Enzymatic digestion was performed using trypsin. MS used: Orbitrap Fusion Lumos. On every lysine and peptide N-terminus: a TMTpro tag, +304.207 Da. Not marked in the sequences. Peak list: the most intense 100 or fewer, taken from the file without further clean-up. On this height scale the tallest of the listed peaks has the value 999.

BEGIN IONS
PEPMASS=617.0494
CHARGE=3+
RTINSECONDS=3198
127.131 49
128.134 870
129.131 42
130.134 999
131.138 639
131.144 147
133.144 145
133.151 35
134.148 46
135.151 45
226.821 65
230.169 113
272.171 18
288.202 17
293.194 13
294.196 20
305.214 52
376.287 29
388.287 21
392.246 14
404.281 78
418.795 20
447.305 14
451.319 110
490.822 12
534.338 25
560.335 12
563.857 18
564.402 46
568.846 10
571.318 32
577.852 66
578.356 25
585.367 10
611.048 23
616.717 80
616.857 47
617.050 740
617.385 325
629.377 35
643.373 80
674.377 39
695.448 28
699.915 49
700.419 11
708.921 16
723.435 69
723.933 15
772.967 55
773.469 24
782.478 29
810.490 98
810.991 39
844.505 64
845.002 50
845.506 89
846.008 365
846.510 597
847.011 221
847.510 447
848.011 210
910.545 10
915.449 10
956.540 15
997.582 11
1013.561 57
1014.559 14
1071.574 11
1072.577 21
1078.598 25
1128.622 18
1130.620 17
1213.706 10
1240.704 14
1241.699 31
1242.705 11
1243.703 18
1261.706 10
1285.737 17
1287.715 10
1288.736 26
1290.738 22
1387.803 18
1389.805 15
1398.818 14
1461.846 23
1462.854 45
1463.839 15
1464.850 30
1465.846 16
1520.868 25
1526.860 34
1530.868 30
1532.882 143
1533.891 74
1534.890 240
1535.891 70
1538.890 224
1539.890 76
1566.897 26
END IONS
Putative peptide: VKGSSSMLK
Confidence: 0.99
Mods: only the fixed ones | Formula: C63[13C]21H148N14[15N]6O22S | Precursor error: -3.3 ppm | Backbone bonds with an ion: 8 of 8 | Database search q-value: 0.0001 | Neutral mass: 1848.126 Da
Interpreted peaks:
tag reporter: 127.131
tag reporter: 128.134
tag reporter: 129.131
tag reporter: 130.134
tag reporter: 131.138
tag reporter: 131.144
tag reporter: 133.144
tag reporter: 133.151
tag reporter: 134.148
tag reporter: 135.151
whole tag: 305.214
a1: 376.287
b1: 404.281
b2^2: 418.795
b3^2: 447.305
y1: 451.319
b4^2: 490.822
b5^2: 534.338
y2: 564.402
b6-H2O^2: 568.846
b6^2: 577.852
b6^2 isotope: 578.356
precursor-H2O^3: 611.048
precursor^3: 617.050
precursor^3 isotope: 617.385
b7^2: 643.373
y3: 695.448
b8^2: 699.915
b8^2 isotope: 700.419
y8^2: 723.435
y8^2 isotope: 723.933
y4: 782.478
y6: 956.540
y7: 1013.561
y7 isotope: 1014.559
b7: 1285.737
b8: 1398.818